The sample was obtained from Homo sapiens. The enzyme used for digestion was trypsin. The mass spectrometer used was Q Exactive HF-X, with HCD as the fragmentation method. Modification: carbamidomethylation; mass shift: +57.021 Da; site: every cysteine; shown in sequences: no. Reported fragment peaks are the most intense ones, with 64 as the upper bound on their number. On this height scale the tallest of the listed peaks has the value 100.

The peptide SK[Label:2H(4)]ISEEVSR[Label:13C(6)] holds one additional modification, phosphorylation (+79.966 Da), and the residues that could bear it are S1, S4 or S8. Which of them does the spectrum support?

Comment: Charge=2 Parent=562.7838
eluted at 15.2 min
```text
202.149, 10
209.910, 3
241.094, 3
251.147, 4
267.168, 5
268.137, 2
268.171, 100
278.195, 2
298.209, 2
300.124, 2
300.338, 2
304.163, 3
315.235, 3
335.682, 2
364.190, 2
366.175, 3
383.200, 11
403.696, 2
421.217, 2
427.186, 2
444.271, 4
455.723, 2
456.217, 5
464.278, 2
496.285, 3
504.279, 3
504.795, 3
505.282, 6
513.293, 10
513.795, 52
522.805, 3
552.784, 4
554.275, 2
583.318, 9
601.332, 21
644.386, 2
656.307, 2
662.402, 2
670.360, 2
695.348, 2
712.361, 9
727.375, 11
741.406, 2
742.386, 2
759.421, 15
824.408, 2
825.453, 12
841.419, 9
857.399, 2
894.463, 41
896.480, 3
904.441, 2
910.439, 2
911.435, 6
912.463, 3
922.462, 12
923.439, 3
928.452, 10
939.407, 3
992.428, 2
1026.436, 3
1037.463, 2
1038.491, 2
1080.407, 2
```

Compatible with b(2) at 300.124, y(6) at 712.361 and y(7) at 825.453: S1. Not compatible: S4. Fits S1, not S8: y(2) at 268.171, y(6) at 712.361 and y(7) at 825.453. The modification is located at S1, i.e. S[Phospho]K[Label:2H(4)]ISEEVSR[Label:13C(6)].

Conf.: 90%
Peaks accounted for:
b(2)-98: 202.149
y(2)-17: 251.147
y(2): 268.171
b(2): 300.124
y(5)-18(2+): 304.163
b(3)-98: 315.235
y(4): 496.285
parent-98(2+): 513.795
parent-17(2+): 554.275
y(6): 712.361
b(7)-98: 759.421
y(7): 825.453
b(7): 857.399